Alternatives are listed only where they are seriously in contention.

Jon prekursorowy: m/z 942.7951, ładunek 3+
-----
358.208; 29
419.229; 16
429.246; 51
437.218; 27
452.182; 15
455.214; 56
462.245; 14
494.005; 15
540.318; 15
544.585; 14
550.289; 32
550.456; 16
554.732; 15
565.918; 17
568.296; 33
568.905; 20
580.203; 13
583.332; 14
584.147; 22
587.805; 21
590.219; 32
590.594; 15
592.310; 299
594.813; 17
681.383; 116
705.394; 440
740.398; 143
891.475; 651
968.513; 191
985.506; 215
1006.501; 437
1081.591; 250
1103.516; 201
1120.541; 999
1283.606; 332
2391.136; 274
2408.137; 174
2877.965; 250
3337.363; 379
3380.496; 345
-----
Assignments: y3 +NPK = 358.208 | y4 +A = 429.246 | y5 +Y = 592.310 | y6 +L = 705.394 | y7 +W = 891.475 | y8 +D = 1006.501 | y9 +N = 1120.541 | y10 +Y = 1283.606 | y20 = 2408.137 | b4 = 419.229 | y9-NH3 = 1103.516 | y20-NH3 = 2391.136 | b7-H2O = 740.398 | b9-H2O = 968.513 | b10-H2O = 1081.591 | internal PELD = 455.214 | internal PELDL = 568.296 | internal PELDLI = 681.383
Assignment: GTLFPELDLIESNNYNDWLYANPK - 90%
Modifications: none | Chemical formula: C130H188N30O41 | Mass error: +3.1 ppm | Cleavages seen: 9 of 23 | From protein: Spore coat associated protein JA (CotJA) (CD630_05960, Q189D6) | Protein's organism: Clostridioides difficile | Precursor neutral mass: 2825.363 Da

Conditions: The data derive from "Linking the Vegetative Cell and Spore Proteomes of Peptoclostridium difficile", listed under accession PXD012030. The origin of the sample is Clostridioides difficile 630. The study compares the proteomes of Peptoclostridium difficile vegetative cells and spores. 15N-labelled vegetative cells are mixed with unlabelled spores for relative quantification of proteins shared or specific to each cell form. Conditions of this sample: strain: 630; method: 15N metabolic labelling; ZIC-HILIC fractionation; nanoLC FT-ICR MS/MS. The digesting enzyme was trypsin.